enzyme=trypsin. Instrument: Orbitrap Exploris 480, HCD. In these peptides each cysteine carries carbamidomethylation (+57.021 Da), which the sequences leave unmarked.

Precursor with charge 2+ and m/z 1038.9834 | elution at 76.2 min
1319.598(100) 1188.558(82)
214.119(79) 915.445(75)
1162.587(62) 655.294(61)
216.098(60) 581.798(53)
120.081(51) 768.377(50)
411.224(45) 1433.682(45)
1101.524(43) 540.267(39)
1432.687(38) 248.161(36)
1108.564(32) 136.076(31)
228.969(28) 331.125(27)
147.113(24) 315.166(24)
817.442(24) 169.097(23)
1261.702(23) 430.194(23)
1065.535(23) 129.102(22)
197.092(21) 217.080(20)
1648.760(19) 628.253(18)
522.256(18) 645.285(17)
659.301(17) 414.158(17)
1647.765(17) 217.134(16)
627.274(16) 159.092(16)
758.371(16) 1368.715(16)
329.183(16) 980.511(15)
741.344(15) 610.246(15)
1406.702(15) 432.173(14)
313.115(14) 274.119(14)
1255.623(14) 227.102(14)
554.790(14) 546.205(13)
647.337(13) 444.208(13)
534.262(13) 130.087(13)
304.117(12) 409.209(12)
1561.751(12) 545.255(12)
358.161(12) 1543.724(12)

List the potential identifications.
VNTDSQIMSWFLDEYTK, 0.99

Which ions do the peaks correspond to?
120.081: immonium F, 129.102: y1-H2O, 130.087: y1-NH3, 136.076: immonium Y, 147.113: y1, 159.092: immonium W, 197.092: b2-NH3, 214.119: b2, 216.098: internal NT, 217.080: internal TD, 248.161: y2, 274.119: internal SW, 304.117: internal TDS, 313.115: internal NTD-H2O, 315.166: b3, 329.183: internal SQI, 331.125: internal NTD, 358.161: internal LDE, 411.224: y3, 430.194: b4, 432.173: internal TDSQ, 444.208: internal DSQI, 522.256: y4-H2O, 540.267: y4, 627.274: b6-H2O, 628.253: b6-NH3, 645.285: b6, 655.294: y5, 741.344: b7-NH3, 758.371: b7, 768.377: y6, 915.445: y7, 1101.524: y8, 1188.558: y9, 1319.598: y10, 1432.687: y11, 1433.682: y11 iso1, 1543.724: y12-NH3, 1647.765: y13, 1648.760: y13 iso1

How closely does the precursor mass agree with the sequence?
The theoretical value, m/z 1038.9828, yields a relative error of +0.6 ppm.